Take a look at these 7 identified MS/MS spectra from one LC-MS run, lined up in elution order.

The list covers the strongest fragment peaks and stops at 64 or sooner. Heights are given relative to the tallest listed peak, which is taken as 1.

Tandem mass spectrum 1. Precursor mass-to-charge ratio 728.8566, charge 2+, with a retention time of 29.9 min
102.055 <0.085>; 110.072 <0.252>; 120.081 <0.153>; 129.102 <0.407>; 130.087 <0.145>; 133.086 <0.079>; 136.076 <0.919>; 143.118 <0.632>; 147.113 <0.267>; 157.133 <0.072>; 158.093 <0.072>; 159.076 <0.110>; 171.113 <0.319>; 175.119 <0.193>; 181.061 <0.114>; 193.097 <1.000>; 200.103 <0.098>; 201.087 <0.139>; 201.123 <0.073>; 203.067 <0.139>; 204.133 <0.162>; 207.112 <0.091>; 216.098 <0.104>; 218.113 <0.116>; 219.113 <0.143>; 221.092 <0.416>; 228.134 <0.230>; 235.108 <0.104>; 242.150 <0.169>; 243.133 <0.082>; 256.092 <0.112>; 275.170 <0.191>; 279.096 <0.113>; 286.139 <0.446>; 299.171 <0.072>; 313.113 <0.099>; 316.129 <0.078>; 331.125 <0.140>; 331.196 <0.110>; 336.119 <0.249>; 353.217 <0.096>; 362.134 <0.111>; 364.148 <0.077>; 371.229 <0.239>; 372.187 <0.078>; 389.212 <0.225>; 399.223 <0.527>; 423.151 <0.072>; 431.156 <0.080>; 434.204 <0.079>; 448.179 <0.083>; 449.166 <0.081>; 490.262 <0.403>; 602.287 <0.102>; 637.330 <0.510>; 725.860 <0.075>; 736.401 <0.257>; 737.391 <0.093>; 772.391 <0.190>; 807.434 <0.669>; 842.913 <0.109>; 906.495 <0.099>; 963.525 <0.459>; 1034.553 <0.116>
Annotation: 193.097 (a2), 136.076 (immonium Y), 807.434 (y8), 143.118 (internal VA-28), 637.330 (y6), 963.525 (y10), 221.092 (b2), 129.102 (y1-18), 490.262 (y5), 171.113 (internal VA), 147.113 (y1), 736.401 (y7), 336.119 (b3), 228.134 (internal AGV), 389.212 (y4), 275.170 (y3), 204.133 (y2), 120.081 (immonium F), 130.087 (y1-17), 331.125 (internal DSAG), 203.067 (internal DS), 1034.553 (y11), 279.096 (internal YD), 159.076 (internal SA), 216.098 (internal TN), 434.204 (internal FTNA), 372.187 (y4-17), 299.171 (internal AGVA), 423.151 (b4)
What it could be: {"GYDSAGVAVFTNAGK": "99%"}
Mods: none; Explained intensity: 65%

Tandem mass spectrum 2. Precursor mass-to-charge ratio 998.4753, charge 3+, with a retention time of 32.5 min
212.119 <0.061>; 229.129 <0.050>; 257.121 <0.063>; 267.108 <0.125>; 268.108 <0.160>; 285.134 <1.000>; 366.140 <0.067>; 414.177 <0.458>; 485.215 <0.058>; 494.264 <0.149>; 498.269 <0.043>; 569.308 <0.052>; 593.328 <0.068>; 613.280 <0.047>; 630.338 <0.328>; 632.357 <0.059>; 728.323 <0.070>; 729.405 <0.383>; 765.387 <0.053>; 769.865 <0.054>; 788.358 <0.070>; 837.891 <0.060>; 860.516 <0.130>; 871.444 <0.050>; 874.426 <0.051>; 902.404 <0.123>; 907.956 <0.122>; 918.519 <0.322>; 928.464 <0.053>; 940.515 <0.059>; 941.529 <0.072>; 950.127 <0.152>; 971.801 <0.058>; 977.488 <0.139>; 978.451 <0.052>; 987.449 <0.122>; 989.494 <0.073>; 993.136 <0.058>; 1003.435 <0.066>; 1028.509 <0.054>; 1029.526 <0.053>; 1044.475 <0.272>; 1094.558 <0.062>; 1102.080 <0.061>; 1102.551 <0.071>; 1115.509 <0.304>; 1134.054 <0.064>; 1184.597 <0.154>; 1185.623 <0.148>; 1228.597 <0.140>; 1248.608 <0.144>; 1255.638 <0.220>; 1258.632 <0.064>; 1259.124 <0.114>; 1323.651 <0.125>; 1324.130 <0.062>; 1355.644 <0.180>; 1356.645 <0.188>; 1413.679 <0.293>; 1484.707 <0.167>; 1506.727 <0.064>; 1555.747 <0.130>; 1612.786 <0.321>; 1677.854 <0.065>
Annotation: 285.134 (b2), 414.177 (b3), 729.405 (y7), 630.338 (y6), 1255.638 (y13-64), 1248.608 (y12), 1003.435 (b9), 837.891 (b15(2+)), 485.215 (b4)
What it could be: {"FHEAQDGFAIHGINHAGVTM[+15.9949]DVPAMVGR": "90%"}
Mods: oxidation on M20; Explained intensity: 31%

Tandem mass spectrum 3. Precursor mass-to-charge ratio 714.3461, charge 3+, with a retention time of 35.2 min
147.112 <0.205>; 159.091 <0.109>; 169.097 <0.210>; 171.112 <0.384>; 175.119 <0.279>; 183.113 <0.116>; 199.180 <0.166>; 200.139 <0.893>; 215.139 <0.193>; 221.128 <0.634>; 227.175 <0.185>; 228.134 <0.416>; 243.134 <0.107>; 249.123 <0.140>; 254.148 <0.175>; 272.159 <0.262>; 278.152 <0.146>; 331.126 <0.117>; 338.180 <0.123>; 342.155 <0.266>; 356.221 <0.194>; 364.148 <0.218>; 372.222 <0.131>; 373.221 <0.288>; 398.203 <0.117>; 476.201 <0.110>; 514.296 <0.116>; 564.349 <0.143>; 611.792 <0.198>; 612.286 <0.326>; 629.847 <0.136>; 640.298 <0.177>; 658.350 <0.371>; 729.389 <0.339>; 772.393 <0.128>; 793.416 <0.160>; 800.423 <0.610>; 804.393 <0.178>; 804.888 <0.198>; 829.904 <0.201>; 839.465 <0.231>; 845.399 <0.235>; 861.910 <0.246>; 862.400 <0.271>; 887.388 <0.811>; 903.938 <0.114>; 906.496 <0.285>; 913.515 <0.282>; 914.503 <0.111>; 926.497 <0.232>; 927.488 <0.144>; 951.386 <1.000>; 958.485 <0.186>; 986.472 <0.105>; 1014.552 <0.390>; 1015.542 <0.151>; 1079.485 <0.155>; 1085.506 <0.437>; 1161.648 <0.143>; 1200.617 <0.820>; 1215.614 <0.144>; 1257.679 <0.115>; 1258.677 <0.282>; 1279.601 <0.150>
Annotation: 951.386 (y9), 887.388 (y9-64), 171.112 (b2), 272.159 (b3), 861.910 (y17(2+)), 147.112 (y1), 829.904 (y17-64(2+)), 804.888 (y16(2+) isotope), 804.393 (y16(2+)), 640.298 (y12(2+)), 254.148 (b3-18), 1079.485 (y10), 1279.601 (y12), 278.152 (y2), 772.393 (y16-64(2+)), 476.201 (y9(2+))
What it could be: {"GITFDTGGISLKPGAGM[+15.9949]DEMK": "85%"}
Mods: oxidation on M17; Explained intensity: 27%

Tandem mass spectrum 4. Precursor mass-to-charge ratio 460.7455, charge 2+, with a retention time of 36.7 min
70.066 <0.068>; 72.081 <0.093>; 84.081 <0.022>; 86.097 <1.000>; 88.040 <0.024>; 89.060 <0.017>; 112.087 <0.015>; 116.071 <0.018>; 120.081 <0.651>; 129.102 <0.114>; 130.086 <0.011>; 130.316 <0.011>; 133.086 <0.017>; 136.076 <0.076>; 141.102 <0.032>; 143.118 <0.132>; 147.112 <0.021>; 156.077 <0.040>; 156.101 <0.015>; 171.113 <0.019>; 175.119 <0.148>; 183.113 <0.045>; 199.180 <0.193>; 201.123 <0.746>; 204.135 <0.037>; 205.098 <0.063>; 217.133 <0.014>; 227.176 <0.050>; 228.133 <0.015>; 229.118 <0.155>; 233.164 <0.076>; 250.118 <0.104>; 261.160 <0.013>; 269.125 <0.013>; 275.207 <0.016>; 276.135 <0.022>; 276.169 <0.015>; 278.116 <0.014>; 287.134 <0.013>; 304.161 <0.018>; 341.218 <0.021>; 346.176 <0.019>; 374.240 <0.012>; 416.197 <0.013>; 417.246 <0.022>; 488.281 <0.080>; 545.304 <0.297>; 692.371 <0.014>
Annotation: 86.097 (immonium L/I), 201.123 (a2), 120.081 (immonium F), 545.304 (y5), 229.118 (b2), 175.119 (y1), 488.281 (y4), 233.164 (internal LF-28), 205.098 (internal FG), 88.040 (a1), 276.135 (internal FGA), 417.246 (y3), 304.161 (y2), 112.087 (immonium R-17), 692.371 (y6), 287.134 (y2-17), 261.160 (internal LF)
What it could be: {"DLFGAIER": "99%"}
Mods: none; Explained intensity: 72%

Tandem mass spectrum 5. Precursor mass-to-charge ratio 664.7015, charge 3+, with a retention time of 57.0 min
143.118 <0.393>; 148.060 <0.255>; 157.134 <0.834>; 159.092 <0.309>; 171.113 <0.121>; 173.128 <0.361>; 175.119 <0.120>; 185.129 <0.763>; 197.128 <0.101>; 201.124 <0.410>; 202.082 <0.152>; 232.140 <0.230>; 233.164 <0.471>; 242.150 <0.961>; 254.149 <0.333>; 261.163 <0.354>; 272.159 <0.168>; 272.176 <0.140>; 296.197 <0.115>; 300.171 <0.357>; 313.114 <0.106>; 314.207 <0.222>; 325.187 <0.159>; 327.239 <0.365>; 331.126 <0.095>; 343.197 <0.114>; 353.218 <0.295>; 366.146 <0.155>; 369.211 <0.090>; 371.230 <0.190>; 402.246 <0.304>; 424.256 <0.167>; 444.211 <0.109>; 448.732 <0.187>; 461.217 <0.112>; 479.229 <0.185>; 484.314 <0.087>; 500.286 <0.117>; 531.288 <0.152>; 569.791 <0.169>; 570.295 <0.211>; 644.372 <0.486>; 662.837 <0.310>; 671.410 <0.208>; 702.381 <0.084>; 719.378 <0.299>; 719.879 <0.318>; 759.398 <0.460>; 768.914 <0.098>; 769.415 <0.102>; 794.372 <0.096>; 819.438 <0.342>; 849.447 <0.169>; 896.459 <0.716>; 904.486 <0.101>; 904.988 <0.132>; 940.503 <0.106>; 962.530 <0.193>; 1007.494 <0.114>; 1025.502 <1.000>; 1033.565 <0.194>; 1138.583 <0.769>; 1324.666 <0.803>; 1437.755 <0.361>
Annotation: 1025.502 (y9), 242.150 (b3), 157.134 (a2), 1324.666 (y11), 1138.583 (y10), 185.129 (b2), 896.459 (y8), 644.372 (y6), 759.398 (y7), 201.124 (internal TV), 143.118 (internal GI-28), 1437.755 (y12), 173.128 (internal TV-28), 300.171 (internal LW), 819.438 (y14(2+)), 254.149 (internal GIT-18), 719.879 (y12(2+) isotope), 662.837 (y11(2+)), 159.092 (immonium W), 402.246 (y4), 719.378 (y12(2+)), 232.140 (y2), 314.207 (internal ITV), 570.295 (y10(2+) isotope), 371.230 (internal GITV), 448.732 (y8(2+)), 569.791 (y10(2+)), 272.159 (internal GIT), 531.288 (y5), 272.176 (internal LW-28), 904.988 (y16(2+) isotope), 171.113 (internal GI), 175.119 (y1), 500.286 (internal TVLW), 296.197 (internal ITV-18), 1007.494 (y9-18), 343.197 (internal AGIT), 769.415 (y13(2+) isotope), 904.486 (y16(2+)), 768.914 (y13(2+))
What it could be: {"LAGITVLWIEHDLEAVGR": "99%"}
Mods: none; Explained intensity: 76%

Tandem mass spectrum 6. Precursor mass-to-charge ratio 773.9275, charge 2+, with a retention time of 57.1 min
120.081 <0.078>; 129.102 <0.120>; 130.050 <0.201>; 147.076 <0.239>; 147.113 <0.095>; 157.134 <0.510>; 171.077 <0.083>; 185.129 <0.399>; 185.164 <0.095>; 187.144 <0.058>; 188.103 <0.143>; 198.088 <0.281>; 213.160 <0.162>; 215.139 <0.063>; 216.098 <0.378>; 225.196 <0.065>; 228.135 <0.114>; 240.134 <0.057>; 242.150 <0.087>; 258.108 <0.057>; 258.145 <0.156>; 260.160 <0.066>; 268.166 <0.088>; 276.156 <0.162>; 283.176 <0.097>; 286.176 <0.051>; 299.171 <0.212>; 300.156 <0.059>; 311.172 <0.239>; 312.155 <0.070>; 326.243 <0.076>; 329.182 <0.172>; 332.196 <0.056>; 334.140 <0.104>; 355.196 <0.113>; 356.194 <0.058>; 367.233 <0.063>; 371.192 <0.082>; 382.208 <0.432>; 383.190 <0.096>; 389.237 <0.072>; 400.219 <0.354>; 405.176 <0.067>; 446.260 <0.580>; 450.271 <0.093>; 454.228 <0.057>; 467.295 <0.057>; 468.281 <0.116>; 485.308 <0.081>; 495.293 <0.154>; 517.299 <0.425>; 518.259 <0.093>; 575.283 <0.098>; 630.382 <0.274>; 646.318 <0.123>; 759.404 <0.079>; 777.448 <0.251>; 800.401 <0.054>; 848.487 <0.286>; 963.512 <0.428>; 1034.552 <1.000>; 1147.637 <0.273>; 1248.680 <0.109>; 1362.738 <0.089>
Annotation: 1034.552 (y10), 446.260 (y4), 157.134 (a2), 382.208 (b4-18), 963.512 (y9), 517.299 (y5), 185.129 (b2), 216.098 (internal NT), 400.219 (b4), 848.487 (y8), 198.088 (internal NT-18), 630.382 (y6), 1147.637 (y11), 777.448 (y7), 311.172 (internal LNT-18), 299.171 (b3), 329.182 (internal LNT), 276.156 (y2), 258.145 (y2-18), 495.293 (b5-18), 188.103 (internal NT-28), 129.102 (y1-18), 228.135 (internal LN), 1248.680 (y12), 334.140 (internal DAF), 383.190 (b4-17), 147.113 (y1), 1362.738 (y13), 268.166 (internal TLA-18), 242.150 (internal LAG), 371.192 (internal LADA), 120.081 (immonium F), 389.237 (y3), 405.176 (internal ADAF), 215.139 (internal TL), 300.156 (internal LAD), 187.144 (internal TL-28), 258.108 (internal ADA), 332.196 (internal AFL), 286.176 (internal TLA)
What it could be: {"ALNTLADAFLAGIEK": "99%"}
Mods: none; Explained intensity: 79%

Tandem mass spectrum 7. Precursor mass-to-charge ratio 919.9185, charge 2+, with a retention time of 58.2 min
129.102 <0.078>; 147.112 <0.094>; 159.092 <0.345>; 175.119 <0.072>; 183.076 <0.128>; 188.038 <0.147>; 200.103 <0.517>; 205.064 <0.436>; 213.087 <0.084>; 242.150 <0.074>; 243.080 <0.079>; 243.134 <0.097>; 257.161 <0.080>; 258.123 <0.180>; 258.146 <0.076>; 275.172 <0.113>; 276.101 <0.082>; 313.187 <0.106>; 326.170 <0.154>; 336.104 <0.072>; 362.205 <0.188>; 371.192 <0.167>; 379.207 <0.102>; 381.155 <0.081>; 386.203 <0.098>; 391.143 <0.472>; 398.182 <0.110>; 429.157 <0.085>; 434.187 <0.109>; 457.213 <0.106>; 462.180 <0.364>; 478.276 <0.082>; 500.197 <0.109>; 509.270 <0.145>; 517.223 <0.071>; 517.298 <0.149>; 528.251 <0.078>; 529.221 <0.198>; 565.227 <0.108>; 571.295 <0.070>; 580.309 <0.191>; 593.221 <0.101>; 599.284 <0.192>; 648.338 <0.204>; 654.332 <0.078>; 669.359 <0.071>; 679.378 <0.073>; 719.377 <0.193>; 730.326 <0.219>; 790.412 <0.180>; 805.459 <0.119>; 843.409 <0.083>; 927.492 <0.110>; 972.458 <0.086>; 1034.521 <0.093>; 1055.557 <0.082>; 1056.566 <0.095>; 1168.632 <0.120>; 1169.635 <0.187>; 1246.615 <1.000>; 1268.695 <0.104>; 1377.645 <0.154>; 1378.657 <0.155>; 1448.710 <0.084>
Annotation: 1246.615 (y11), 391.143 (b3), 205.064 (b2), 462.180 (b4), 159.092 (immonium W), 648.338 (y5), 529.221 (b5-64), 719.377 (y6), 599.284 (internal PDLMAA), 790.412 (y7), 258.123 (internal WA), 371.192 (internal LEQ), 1378.657 (y12 isotope), 326.170 (internal PDL), 1377.645 (y12), 517.298 (y4), 275.172 (y2), 398.182 (b4-64), 434.187 (a4), 565.227 (a5), 457.213 (internal MPDL), 593.221 (b5), 386.203 (y3-18), 243.134 (internal LE), 147.112 (y1), 213.087 (internal PD), 257.161 (y2-18), 528.251 (internal PDLMA), 129.102 (y1-18), 258.146 (y2-17)
What it could be: {"GM[+15.9949]WAMPDLMAAMLEQK": "99%"}
Mods: oxidation on M2; Explained intensity: 59%

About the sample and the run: The proteins had been digested by trypsin. Instrument | Q Exactive.